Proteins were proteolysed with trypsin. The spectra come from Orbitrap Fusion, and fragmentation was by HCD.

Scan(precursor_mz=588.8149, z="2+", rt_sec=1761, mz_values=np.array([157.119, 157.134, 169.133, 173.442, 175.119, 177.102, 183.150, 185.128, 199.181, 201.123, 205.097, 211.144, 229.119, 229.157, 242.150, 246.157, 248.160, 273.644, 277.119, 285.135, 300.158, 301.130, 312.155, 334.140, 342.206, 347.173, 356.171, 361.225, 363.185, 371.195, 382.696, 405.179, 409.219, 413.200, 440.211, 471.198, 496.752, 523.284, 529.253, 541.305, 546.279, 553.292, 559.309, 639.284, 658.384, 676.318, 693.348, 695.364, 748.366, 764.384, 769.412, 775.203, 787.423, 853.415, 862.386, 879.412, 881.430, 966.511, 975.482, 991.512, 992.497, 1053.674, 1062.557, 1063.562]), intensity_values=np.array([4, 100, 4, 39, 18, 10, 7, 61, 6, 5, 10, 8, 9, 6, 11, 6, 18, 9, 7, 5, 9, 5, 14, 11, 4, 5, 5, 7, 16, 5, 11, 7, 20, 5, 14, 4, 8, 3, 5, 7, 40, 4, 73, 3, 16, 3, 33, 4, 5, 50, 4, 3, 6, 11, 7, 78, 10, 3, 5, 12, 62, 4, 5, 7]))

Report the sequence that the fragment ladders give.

The 2+ precursor ion, m/z 588.8149, has neutral mass 1175.615 Da.

Stepping through the y ions from the C-terminus, beginning from water plus a proton (19.018):
y1 175.119: +156.101 = R
y2 246.157: +71.038 = A
y3 409.219: +163.062 = Y
y4 546.279: +137.060 = H
y5 693.348: +147.069 = F
y6 764.384: +71.036 = A
y7 879.412: +115.028 = D
y8 992.497: +113.085 = L/I
Last y ion to whole peptide (MH+): 184.13 = possibly A + L/I

The steps fix [184.13 Da]LDAFHYAR, where a mass stands for residues that they leave open. Mass does not tell L from I, so L stands for either.

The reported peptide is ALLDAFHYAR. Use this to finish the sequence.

184.13 = AL (calculated 184.121)
Whole peptide: calculated 1175.609 Da, measured 1175.615.

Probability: 90%
Assigned peaks: 157.13 = a2, 175.12 = y1, 185.13 = b2, 201.12 = int(LD-CO), 229.12 = int(LD), 246.16 = y2, 285.14 = int(FH), 300.16 = int(LDA), 301.13 = int(HY), 334.14 = int(DAF), 356.17 = int(AFH), 382.70 = y6++, 409.22 = y3, 440.21 = y7++, 471.20 = int(DAFH), 496.75 = y8++, 529.25 = y4-NH3, 546.28 = y4, 553.29 = y9++, 676.32 = y5-NH3, 693.35 = y5, 764.38 = y6, 862.39 = y7-NH3, 879.41 = y7, 992.50 = y8
Likely also present: LAGFEVPVDTK, 2+, precursor 588.32. Ions: 242.15 = b3, 248.16 = y2, 363.19 = y3, 559.31 = y5, 787.42 = y7, 991.51 = y9